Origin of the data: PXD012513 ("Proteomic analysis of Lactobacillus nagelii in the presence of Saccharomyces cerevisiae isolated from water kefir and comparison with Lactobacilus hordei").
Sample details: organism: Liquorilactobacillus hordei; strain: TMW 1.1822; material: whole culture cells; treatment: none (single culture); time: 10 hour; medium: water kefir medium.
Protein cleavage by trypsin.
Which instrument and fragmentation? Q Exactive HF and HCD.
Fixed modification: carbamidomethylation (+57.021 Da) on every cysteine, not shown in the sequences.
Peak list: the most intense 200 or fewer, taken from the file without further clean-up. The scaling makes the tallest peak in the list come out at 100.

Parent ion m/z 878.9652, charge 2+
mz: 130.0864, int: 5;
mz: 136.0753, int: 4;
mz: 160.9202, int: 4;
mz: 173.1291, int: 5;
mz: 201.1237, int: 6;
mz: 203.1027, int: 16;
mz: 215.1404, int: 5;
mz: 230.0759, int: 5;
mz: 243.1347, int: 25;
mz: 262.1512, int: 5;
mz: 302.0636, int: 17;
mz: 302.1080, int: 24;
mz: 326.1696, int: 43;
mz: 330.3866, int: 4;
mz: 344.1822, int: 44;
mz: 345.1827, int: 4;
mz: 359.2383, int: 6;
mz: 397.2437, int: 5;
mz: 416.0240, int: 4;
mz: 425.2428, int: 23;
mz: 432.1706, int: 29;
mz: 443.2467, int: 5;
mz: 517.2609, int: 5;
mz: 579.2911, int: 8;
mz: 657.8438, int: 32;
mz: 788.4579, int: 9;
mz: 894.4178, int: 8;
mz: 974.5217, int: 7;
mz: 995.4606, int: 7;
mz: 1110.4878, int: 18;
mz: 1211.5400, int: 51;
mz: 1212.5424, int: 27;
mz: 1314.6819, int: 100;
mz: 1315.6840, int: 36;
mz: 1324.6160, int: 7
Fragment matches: y3 +LAR (359.2383), y7 (788.4579), y11 (1314.6819), y11(2+) (657.8438), b2 +LE (243.1347), b3 +T (344.1822), b4 +V (443.2467), b3-H2O (326.1696), b4-H2O (425.2428), a2 (215.1404), TV-CO internal (173.1291), TV internal (201.1237), b3 M+1 (345.1827), y11 M+1 (1315.6840)
Peptide candidates:
1. LETVPDQWTSQILAR (90%)
Modifications: none
Monoisotopic mass: 1755.9155 Da
Mass error: +0.2 ppm
Bond coverage: 5 of 14
Observed mass: 1755.916 Da
Order not shown by the fragments: L1-E2, P5-W8, T9-I12, L13-R15